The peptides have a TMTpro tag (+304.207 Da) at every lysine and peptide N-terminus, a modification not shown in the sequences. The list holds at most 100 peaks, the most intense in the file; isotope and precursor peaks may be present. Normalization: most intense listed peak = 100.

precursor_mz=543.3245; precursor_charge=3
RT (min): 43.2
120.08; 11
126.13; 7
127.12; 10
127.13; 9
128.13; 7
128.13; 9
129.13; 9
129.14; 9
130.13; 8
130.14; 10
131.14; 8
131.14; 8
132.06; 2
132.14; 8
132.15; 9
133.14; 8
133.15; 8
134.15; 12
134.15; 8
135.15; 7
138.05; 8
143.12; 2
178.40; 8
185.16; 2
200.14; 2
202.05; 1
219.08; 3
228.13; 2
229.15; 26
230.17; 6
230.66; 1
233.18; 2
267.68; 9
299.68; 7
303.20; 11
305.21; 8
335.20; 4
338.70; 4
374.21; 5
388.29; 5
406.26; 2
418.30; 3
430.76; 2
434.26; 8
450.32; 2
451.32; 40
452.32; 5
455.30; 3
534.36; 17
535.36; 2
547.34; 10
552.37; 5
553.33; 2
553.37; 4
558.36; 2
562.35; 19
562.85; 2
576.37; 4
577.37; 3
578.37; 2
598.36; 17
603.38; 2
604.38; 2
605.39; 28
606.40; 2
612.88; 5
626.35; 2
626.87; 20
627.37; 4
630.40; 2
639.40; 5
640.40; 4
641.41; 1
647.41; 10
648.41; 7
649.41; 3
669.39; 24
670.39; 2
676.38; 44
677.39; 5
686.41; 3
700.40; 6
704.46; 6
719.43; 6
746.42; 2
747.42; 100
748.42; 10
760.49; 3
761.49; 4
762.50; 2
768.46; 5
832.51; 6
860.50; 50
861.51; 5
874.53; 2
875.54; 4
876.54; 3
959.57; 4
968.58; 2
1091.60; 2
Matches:
* ELEALVAM[+15.9949]K (0.99)
Modifications: oxidation on M8
Bonds covered: 8 of 8
From protein: NADH-cytochrome b5 reductase 1 (CBR1, P38626)
Position in protein: 195-203
Species: Saccharomyces cerevisiae
Neutral mass: 1626.952 Da
Stretches of unproven order: none
Annotated peaks: 126.13 reporter, 127.12 reporter, 127.13 reporter, 128.13 reporter, 128.13 reporter, 129.13 reporter, 129.14 reporter, 130.13 reporter, 130.14 reporter, 131.14 reporter, 131.14 reporter, 132.14 reporter, 132.15 reporter, 133.14 reporter, 133.15 reporter, 134.15 reporter, 134.15 reporter, 135.15 reporter, 219.08 internal AM[+15.9949], 267.68 y(2)-CH4SO++, 299.68 y(2)++, 303.20 y(3)-CH4SO++, 305.21 tag ion, 335.20 y(3)++, 406.26 a(1), 434.26 b(1), 451.32 y(1), 452.32 y(1) isotope, 534.36 y(2)-CH4SO, 535.36 y(2)-CH4SO isotope, 547.34 b(2), 598.36 y(2), 605.39 y(3)-CH4SO, 606.40 y(3)-CH4SO isotope, 669.39 y(3), 670.39 y(3) isotope, 676.38 b(3), 677.39 b(3) isotope, 704.46 y(4)-CH4SO, 719.43 a(4), 747.42 b(4), 748.42 b(4) isotope, 768.46 y(4), 832.51 a(5), 860.50 b(5), 861.51 b(5) isotope, 959.57 b(6)

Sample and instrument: Source species: Saccharomyces cerevisiae. The sample: strain: W303; material: cells; genotype: wild type; medium: YEPD (yeast extract, peptone, glucose); method: TMT isobaric labelling. Proteins were digested with trypsin. Which fragmentation method? HCD.